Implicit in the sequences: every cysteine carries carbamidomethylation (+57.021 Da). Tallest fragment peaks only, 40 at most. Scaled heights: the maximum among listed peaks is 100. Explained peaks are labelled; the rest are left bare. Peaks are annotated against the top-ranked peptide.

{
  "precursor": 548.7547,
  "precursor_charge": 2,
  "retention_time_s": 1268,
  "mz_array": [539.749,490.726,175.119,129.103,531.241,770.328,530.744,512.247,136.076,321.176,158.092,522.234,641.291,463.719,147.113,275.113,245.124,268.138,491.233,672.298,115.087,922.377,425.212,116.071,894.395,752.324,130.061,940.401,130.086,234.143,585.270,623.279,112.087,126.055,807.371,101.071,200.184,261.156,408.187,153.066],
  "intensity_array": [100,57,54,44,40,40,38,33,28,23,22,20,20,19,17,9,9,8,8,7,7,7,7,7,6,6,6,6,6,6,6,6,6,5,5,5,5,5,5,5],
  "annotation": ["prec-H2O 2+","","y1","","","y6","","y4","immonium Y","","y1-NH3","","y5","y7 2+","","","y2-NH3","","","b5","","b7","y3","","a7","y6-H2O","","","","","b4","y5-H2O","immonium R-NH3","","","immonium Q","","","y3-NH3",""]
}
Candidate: [Acetyl]-QREESYSR, probability 0.90
Mods: acetylation on the N-terminus | Elemental formula: C44H69N15O18 | Error: +0.3 ppm | Protein's organism: Homo sapiens

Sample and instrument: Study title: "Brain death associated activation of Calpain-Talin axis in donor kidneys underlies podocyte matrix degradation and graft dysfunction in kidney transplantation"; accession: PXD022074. Source organism: Homo sapiens. Sample conditions: run type: fraction series; material: kidney cortex biopsy, pooled; fraction: gel slice 08. Cleavage enzyme: trypsin. Source instrument: Q Exactive HF.